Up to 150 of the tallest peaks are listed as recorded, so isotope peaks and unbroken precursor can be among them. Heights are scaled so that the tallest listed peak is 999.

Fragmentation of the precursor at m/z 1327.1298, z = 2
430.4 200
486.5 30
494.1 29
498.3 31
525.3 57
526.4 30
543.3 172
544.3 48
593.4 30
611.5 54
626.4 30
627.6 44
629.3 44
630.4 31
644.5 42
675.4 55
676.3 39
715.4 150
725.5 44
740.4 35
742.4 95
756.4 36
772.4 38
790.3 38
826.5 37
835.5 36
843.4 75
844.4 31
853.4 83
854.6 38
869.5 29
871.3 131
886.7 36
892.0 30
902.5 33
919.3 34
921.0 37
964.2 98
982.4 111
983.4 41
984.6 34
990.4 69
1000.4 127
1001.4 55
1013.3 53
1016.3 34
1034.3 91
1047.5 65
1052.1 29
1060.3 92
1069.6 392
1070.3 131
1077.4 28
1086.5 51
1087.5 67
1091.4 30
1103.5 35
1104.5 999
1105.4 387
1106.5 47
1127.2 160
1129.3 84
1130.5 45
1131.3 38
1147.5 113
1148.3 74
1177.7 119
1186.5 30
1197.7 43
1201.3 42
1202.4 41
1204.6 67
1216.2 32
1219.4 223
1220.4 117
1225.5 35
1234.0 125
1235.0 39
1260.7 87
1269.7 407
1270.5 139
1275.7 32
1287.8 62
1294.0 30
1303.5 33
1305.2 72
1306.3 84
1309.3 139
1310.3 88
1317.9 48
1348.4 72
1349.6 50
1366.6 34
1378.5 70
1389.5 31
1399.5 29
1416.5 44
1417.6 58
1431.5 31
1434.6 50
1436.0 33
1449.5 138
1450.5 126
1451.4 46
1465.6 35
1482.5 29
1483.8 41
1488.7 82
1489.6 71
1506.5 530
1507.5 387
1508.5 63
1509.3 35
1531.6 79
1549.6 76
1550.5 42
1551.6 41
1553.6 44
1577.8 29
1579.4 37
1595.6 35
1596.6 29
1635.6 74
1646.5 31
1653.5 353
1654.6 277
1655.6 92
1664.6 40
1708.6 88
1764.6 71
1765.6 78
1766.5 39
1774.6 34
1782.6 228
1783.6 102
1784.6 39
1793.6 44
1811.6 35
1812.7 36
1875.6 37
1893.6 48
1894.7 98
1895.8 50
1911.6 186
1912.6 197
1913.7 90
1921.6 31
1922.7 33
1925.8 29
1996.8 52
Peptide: DALTDLLEEFGTEDGGFKGDLPEGK
Certainty: confident, 99%
Chemical formula: C116H177N27O44
Monoisotopic mass: 2652.2443 Da
Share of listed intensity explained: 64%
Backbone bonds with an ion: 19 of 24
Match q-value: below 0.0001
From protein: Pur-alpha (BEMITA_LOCUS5945, A0A9P0F0L1)
Protein positions: 169-193
Organism: Bemisia tabaci
Measured neutral mass: 2652.245 Da
Order taken from the database: F17-K18, G19-D20, P22-K25
Peak annotations: 430.4 is y4, 543.3 is y5, 715.4 is y7, 990.4 is y9, 1047.5 is y10, 1104.5 is y11, 1219.4 is y12, 1348.4 is y13, 1449.5 is y14, 1506.5 is y15, 1653.5 is y16, 1782.6 is y17, 1911.6 is y18, 1069.6 is y20++, 1127.2 is y21++, 1177.7 is y22++, 1234.0 is y23++, 1269.7 is y24++, 629.3 is b6, 742.4 is b7, 871.3 is b8, 1000.4 is b9, 1147.5 is b10, 1434.6 is b13, 1549.6 is b14, 1086.5 is y11-H2O, 1087.5 is y11-NH3, 1431.5 is y14-H2O, 1488.7 is y15-H2O, 1764.6 is y17-H2O, 1894.7 is y18-NH3, 1260.7 is y24-H2O++, 853.4 is b8-H2O, 982.4 is b9-H2O, 1129.3 is b10-H2O, 1186.5 is b11-H2O, 1416.5 is b13-H2O, 1531.6 is b14-H2O, 544.3 is y5 isotope, 854.6 is b8-H2O isotope, 983.4 is b9-H2O isotope, 1001.4 is b9 isotope, 1105.4 is y11 isotope, 1148.3 is b10 isotope, 1220.4 is y12 isotope, 1349.6 is y13 isotope, 1450.5 is y14 isotope, 1507.5 is y15 isotope, 1550.5 is b14 isotope, 1654.6 is y16 isotope, 1783.6 is y17 isotope, 1895.8 is y18-NH3 isotope, 1912.6 is y18 isotope

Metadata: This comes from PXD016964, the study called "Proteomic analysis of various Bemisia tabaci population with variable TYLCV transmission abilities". The sample analysed here came from Bemisia tabaci. Whole-body proteomes of nine laboratory-reared whitefly populations from two cryptic species (MEAM1 and MED) differing in their ability to transmit Tomato yellow leaf curl virus were compared. The aim was to find insect and bacterial symbiont proteins associated with efficient virus transmission, with three biological and three technical replicates per population. Sample details: material: whole adult insects; medium: cotton seedlings. Digestion was done with trypsin. Acquired on LTQ Orbitrap Velos. Fragments were measured at unit resolution, so match them within 0.5 m/z.